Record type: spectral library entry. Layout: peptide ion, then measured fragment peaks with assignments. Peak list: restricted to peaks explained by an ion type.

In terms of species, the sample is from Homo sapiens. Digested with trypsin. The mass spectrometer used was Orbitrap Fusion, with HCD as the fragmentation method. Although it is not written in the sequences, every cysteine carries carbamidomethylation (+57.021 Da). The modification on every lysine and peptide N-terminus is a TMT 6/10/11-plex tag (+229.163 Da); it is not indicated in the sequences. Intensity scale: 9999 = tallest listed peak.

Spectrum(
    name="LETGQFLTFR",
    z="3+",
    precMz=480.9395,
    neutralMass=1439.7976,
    msms=[(101.071, 1038, "immonium Q"), (120.081, 9999, "immonium F"), (175.119, 2808, "y1"), (186.087, 927, "int(GQ)"), (230.170, 1954, "whole tag"), (305.161, 1398, "y2-NH3"), (315.259, 1236, "a1"), (322.187, 1918, "y2"), (343.254, 4178, "b1"), (406.208, 930, "y3-NH3"), (423.235, 9474, "y3"), (444.303, 1168, "a2"), (472.297, 6124, "b2"), (536.319, 9068, "y4"), (555.333, 2671, "b3-H2O"), (573.345, 4887, "b3"), (612.356, 1043, "b4-H2O"), (630.367, 6043, "b4"), (683.388, 9426, "y5"), (730.430, 2944, "a5"), (758.425, 9298, "b5"), (794.421, 1531, "y6-NH3"), (905.495, 1912, "b6")]
)
Certainty: almost certain, 99%

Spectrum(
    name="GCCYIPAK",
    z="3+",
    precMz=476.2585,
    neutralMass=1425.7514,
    msms=[(133.043, 359, "immonium C(cam)"), (136.076, 4785, "immonium Y"), (230.170, 859, "whole tag"), (272.686, 1628, "y3^2+"), (376.276, 2939, "y1"), (447.222, 1085, "b2"), (447.313, 2234, "y2"), (544.366, 9999, "y3"), (579.258, 1263, "a3"), (607.253, 5180, "b3"), (657.452, 197, "y4"), (742.322, 2724, "a4"), (770.317, 3806, "b4"), (855.407, 362, "a5"), (883.402, 415, "b5")]
)
Certainty: almost certain, 99%

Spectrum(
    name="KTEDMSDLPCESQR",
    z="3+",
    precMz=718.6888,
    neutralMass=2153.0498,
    msms=[(175.119, 1257, "y1"), (230.170, 1093, "whole tag"), (387.133, 491, "int(PCE)"), (388.671, 1137, "y6^2+"), (390.209, 1105, "y3"), (409.263, 771, "b3^2+"), (466.776, 5732, "b4^2+"), (532.297, 713, "b5^2+"), (575.813, 580, "b6^2+"), (633.326, 9999, "b7^2+"), (679.283, 674, "y5"), (689.869, 3228, "b8^2+"), (712.688, 1098, "precursor-H2O^3+"), (759.309, 504, "y6-NH3"), (776.337, 4330, "y6"), (818.412, 409, "b10^2+"), (882.931, 510, "b11^2+"), (889.421, 3832, "y7"), (1004.445, 568, "y8"), (1091.477, 805, "y9"), (1222.519, 1712, "y10"), (1265.646, 945, "b7"), (1337.551, 406, "y11"), (1378.727, 532, "b8")]
)
Certainty: almost certain, 99%